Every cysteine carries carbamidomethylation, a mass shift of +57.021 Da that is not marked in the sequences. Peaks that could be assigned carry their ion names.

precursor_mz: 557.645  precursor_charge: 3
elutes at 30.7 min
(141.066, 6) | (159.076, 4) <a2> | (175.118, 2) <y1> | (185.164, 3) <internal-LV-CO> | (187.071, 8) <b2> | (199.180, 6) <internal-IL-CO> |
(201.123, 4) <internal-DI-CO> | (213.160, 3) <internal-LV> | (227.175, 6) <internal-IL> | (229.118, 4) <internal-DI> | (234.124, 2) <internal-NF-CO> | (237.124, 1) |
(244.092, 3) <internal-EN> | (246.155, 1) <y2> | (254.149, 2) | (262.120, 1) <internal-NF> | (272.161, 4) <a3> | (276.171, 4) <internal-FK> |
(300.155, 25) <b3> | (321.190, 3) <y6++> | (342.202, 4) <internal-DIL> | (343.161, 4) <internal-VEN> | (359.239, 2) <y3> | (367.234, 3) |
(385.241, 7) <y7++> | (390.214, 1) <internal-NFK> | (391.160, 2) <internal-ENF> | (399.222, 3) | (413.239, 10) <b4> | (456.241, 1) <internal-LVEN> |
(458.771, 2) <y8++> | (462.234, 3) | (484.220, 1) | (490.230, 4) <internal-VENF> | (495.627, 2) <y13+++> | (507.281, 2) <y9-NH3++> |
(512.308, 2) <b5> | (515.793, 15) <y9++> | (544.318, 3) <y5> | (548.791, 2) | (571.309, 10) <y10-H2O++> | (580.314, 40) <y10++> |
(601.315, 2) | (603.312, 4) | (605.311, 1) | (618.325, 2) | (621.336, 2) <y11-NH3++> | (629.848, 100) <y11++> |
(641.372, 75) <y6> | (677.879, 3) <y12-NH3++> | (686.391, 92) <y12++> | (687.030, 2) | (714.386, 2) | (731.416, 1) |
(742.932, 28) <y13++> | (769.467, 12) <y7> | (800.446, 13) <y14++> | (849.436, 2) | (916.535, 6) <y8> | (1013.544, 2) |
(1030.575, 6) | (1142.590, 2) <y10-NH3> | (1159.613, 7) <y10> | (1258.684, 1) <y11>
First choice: ADILVENFKPGQIAR (prob. 99%)
PTMs: none
Elemental formula: C75H123N21O22
Calculated mass: 1669.9152 Da
Matched intensity: 92%
Bond coverage: 13 of 14
Taxon: Ferrimicrobium acidiphilum
Residues the ladder does not order: G11-Q12

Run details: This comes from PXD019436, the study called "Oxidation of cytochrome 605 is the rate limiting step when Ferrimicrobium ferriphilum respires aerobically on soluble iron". Species of origin: Ferrimicrobium acidiphilum DSM 19497. Digestion of the proteins employed trypsin. The fragmentation method was HCD, and the measurements were made on Orbitrap Fusion.